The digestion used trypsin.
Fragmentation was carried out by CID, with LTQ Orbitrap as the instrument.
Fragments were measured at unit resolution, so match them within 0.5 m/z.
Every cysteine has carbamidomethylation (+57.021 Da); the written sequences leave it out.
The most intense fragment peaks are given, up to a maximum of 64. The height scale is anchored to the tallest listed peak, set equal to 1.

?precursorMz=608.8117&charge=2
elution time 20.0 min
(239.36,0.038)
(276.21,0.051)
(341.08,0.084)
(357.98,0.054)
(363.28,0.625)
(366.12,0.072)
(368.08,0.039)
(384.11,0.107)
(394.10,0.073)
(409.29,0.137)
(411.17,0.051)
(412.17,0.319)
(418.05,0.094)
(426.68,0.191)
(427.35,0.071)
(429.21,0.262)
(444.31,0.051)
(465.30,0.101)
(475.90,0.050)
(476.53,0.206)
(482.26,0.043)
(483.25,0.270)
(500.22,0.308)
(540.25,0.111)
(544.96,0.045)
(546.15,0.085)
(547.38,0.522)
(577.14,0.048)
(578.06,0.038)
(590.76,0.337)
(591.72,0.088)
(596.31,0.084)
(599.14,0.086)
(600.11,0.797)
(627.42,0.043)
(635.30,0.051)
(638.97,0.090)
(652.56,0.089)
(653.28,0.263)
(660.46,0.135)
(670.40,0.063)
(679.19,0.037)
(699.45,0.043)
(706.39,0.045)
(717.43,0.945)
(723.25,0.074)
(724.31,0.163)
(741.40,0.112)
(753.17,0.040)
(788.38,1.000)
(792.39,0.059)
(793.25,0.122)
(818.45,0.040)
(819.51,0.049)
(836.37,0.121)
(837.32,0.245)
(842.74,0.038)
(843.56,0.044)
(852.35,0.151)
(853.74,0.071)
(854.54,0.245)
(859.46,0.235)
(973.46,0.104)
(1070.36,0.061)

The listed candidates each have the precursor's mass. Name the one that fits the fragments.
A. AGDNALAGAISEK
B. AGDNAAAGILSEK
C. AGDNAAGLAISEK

Best fit: C

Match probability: 0.99
Explained peaks: 788.38 is y8+, 717.43 is y7+, 600.11 is p-H2O++, 363.28 is y3+, 547.38 is y5+, 412.17 is b5-NH3+, 500.22 is b6+, 483.25 is b6-NH3+, 653.28 is b8-NH3+, 429.21 is b5+, 854.54 is b10+, 859.46 is y9+, 724.31 is b9-NH3+, 660.46 is y6+, 741.40 is b9+, 540.25 is b7-NH3+, 973.46 is y10+, 341.08 is b4-NH3+, 670.40 is b8+, 276.21 is y2+, 411.17 is b5-H2O+, 544.96 is y11++, 482.26 is b6-H2O+, 699.45 is y7-H2O+